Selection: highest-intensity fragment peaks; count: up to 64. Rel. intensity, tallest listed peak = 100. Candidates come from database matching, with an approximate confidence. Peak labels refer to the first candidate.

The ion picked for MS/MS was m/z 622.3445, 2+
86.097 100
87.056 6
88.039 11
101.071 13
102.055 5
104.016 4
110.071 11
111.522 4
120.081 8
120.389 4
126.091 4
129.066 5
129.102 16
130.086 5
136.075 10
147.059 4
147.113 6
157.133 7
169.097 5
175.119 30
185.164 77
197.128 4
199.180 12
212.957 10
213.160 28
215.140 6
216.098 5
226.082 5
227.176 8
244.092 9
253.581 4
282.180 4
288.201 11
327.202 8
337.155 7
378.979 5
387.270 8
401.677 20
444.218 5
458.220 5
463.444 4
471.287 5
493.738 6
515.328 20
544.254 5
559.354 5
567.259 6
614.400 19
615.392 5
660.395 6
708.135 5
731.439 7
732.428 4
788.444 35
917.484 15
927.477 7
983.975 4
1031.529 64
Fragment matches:
175.119	y1 +R
288.201	y2 +L
387.270	y3 +V
515.328	y4 +Q
614.400	y5 +V
788.444	y6 +C[Propionamide]
917.484	y7 +E
1031.529	y8 +N
213.160	b2 +LV
327.202	b3 +N
185.164	a2
216.098	internal-NE-28
226.082	internal-NE-18
244.092	internal-NE
86.097	imm. L/I
87.056	imm. N
101.071	imm. Q
102.055	imm. E
Suggested sequence: LVNEC[Propionamide]VQVLR [0.99]
Elemental formula: C53H94N16O16S; Precursor mass error: -0.8 ppm; Explained intensity: 64%; Source protein: D-aspartate oxidase (DDO, P31228)

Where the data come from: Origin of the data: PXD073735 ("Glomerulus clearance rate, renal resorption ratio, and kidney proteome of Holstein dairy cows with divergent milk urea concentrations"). Material from Bos taurus was analysed. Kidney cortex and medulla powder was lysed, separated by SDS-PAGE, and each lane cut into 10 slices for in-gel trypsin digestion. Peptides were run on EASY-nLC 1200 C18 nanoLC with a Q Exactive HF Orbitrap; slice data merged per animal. Experimental condition: strain: German Holstein; material: kidney cortex and medulla; medium: total mixed ration, 15% crude protein. Proteolytic enzyme: trypsin. The peptides were measured on Q Exactive HF.